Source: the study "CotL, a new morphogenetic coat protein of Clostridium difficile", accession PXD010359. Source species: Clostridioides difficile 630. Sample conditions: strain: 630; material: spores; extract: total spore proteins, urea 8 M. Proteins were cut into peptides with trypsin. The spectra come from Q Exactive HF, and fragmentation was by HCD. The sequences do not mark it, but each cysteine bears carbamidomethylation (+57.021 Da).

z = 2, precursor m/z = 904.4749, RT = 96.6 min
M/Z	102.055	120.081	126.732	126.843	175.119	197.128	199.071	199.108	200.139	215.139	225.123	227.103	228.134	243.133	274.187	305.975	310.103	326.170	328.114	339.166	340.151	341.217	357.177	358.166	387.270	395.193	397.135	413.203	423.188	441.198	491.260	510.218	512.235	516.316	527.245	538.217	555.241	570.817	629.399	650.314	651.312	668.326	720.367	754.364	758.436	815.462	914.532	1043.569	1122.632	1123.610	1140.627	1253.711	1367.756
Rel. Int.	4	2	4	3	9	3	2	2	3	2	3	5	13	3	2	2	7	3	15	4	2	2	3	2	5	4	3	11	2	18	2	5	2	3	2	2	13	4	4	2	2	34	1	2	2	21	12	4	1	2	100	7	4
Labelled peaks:
  102.06 imm E
  175.12 y1
  199.07 b2
  199.11 internal-PE-CO
  200.14 internal-LN-CO
  215.14 internal-EL-CO
  225.12 internal-EL-H2O
  227.10 internal-PE
  228.13 internal-LN
  243.13 internal-EL
  274.19 y2
  310.10 b3-H2O
  326.17 internal-PEV
  328.11 b3
  339.17 internal-ELN-H2O
  341.22 internal-LNL
  357.18 internal-ELN
  387.27 y3
  413.20 a4
  423.19 b4-H2O
  441.20 b4
  512.24 internal-PEVGE
  516.32 y4
  527.25 a5
  538.22 b5-NH3
  555.24 b5
  570.82 y10(2+)
  629.40 y5
  650.31 b6-H2O
  668.33 b6
  758.44 y6
  815.46 y7
  914.53 y8
  1043.57 y9
  1123.61 y10-NH3
  1140.63 y10
  1253.71 y11
  1367.76 y12
Leading candidate: [-17.0265]-QSELNLPEVGELELVR (near certain)
Modified residues: cyclisation to pyroglutamate on the N-terminus
Calculated monoisotopic mass: 1806.9363 Da
Precursor error: -0.6 ppm
Backbone bonds with an ion: 14 of 15
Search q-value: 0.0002
Protein: Probable glycine dehydrogenase (decarboxylating) subunit 2 (gcvPB, Q186L4)
Organism: Clostridioides difficile
Precursor neutral mass: 1806.935 Da